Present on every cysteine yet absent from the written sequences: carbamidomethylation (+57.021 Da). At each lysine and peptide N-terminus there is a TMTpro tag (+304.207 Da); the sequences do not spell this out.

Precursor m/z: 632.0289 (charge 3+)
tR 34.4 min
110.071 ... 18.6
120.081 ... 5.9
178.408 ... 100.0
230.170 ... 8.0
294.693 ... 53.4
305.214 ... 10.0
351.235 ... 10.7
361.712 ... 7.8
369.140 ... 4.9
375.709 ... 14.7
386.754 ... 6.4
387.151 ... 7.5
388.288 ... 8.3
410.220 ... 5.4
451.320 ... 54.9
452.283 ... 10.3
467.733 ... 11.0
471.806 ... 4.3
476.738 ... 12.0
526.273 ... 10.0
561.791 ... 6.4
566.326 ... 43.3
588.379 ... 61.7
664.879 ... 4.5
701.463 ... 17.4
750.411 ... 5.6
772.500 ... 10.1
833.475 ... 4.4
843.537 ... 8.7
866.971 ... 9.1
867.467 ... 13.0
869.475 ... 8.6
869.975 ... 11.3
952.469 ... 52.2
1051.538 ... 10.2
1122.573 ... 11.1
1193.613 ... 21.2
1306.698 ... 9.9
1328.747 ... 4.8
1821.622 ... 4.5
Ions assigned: y1 = 451.320; y2 = 588.379; y2++ = 294.693; y3 = 701.463; y3++ = 351.235; y4 = 772.500; y4++ = 386.754; y5 = 843.537; y6++ = 471.806; y10 = 1328.747; y10++ = 664.879; b1 = 452.283; b2 = 566.326; b4 = 750.411; b6 = 952.469; b7 = 1051.538; b8 = 1122.573; b9 = 1193.613; b10 = 1306.698; int(PSSD) = 387.151; imm. H = 110.071; imm. F = 120.081; intact tag = 305.214
Proposed peptide: FNPSSDVAALHK
How sure: almost certain, 99%
Modifications: only the fixed ones; Molecular formula: C73[13C]14H138N18[15N]4O24; Calculated monoisotopic mass: 1893.0605 Da; Species: Homo sapiens; Measured neutral mass: 1893.065 Da; Order not shown by the fragments: P3-S4, S5-D6

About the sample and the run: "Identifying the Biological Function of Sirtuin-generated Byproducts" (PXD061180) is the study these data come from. Sample from Homo sapiens. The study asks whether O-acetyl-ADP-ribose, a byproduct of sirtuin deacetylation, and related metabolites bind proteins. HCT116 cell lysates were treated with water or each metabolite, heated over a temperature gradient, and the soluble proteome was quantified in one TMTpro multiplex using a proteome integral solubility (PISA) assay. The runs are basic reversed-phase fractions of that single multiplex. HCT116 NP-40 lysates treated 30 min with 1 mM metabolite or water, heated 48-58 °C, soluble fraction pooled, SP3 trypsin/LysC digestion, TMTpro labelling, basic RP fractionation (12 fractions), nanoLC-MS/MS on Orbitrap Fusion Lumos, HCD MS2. Conditions of this sample: strain: HCT116; material: cell lysate; extract: soluble fraction after 48-58 °C heat gradient; multiplexed treatments: water control, O-acetyl-ADP-ribose, ADP-ribose, nicotinamide, NAD, AMP (1 mM each). Protein cleavage by trypsin. Instrument: Orbitrap Fusion Lumos, HCD.